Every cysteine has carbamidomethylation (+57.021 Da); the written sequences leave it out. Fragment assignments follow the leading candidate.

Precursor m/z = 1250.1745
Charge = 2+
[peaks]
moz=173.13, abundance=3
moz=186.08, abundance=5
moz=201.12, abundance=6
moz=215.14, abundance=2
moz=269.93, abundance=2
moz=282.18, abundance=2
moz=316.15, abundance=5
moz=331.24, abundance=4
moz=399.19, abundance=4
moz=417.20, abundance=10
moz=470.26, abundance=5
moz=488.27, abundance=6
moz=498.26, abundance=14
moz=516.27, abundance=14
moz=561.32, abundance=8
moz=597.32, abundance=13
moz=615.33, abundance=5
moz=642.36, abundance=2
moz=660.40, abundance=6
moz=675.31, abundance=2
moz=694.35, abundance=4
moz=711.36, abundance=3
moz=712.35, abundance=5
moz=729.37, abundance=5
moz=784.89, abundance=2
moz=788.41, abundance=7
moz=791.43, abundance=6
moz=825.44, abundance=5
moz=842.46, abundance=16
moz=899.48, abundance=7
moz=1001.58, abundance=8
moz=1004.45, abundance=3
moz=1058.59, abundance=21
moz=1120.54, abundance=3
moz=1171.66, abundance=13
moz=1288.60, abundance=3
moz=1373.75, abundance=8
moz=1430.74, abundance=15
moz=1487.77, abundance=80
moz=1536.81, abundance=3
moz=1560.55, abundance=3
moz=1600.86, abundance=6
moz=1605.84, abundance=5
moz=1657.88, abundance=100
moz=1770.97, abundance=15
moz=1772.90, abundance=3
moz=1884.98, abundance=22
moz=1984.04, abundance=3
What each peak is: y17 = 1657.88, y15 = 1487.77, y19 = 1884.98, y10 = 1058.59, b8 = 842.46, y18 = 1770.97, y14 = 1430.74, b5 = 516.27, b5-H2O = 498.26, y11 = 1171.66, b6-H2O = 597.32, b4 = 417.20, y13 = 1373.75, y5 = 561.32, y9 = 1001.58, b9 = 899.48, b2 = 201.12, a5 = 488.27, y7 = 791.43, y6 = 660.40, y16 = 1600.86, b6 = 615.33, TDV internal = 316.15, b7 = 729.37, b8-NH3 = 825.44, b7-NH3 = 712.35, y3 = 331.24, b4-H2O = 399.19, a2 = 173.13, y20 = 1984.04, b7-H2O = 711.36
Best match: SITDVVNIGIGGSDLGPLMVTEALK
Conf.: 98%
Next best: -
Elemental formula: C109H187N27O37S | Precursor mass error: +1.7 ppm | Bonds covered: 17 of 24 | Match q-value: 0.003 | Source protein: Glucose-6-phosphate isomerase (gpia, A0A8M1PDD1) | Residues: 147-171 | Taxon: Danio rerio | Order not fixed by the main ion series: S1-I2, T3-D4, S13-D14, P17-L18, T21-E22, A23-K25

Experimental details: Taxonomy: Danio rerio. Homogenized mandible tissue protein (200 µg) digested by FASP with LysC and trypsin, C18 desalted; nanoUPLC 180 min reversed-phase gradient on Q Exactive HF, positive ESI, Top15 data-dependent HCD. The proteins underwent trypsin digestion. These spectra were measured on Q Exactive HF. These are deconvoluted peaks, so an ion of higher charge, the precursor included, can appear at its 1+ m/z.